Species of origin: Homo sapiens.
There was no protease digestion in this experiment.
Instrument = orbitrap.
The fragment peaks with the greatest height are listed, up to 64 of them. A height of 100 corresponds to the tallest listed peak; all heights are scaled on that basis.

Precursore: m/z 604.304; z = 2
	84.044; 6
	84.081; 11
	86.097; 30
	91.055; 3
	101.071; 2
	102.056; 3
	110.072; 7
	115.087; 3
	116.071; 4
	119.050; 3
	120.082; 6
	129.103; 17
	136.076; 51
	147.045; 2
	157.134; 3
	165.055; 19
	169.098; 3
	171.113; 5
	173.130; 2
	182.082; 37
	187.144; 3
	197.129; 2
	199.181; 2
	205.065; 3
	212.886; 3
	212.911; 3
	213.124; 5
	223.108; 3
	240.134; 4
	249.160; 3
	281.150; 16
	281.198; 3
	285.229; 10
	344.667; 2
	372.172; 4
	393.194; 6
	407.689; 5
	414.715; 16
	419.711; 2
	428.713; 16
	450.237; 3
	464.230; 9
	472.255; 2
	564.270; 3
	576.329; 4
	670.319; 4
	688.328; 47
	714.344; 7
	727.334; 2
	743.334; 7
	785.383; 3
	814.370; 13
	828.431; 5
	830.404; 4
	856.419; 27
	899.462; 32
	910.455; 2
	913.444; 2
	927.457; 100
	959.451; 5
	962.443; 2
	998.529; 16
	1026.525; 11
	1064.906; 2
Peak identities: 182.082 -> y_1 +Y, 281.150 -> y_2 +V, 472.255 -> b_4, 688.328 -> b_6 +TD, 344.667 -> b_6 2+, 785.383 -> b_7 +P, 393.194 -> b_7 2+, 856.419 -> b_8 +A, 428.713 -> b_8 2+, 927.457 -> b_9 +A, 464.230 -> b_9 2+, 1026.525 -> b_10 +V, 670.319 -> b_6-H2O, 419.711 -> b_8-H2O 2+, 173.130 -> a_2, 899.462 -> a_9, 998.529 -> a_10, 169.098 -> PA internal, 171.113 -> AV internal, 240.134 -> PAA internal, 86.097 -> imm(L/I), 136.076 -> imm(Y)
Best match: LSDRTDPAAVY [99%]
Molecular formula: C52H82N14O19; Matched intensity: 67%; Backbone bonds with an ion: 6 of 10; Protein: Transient receptor potential cation channel subfamily M member 4 (TRPM4, Q8TD43); Position in protein: 93-103; Organism: Homo sapiens; Stretches of unproven order: L1-R4, T5-D6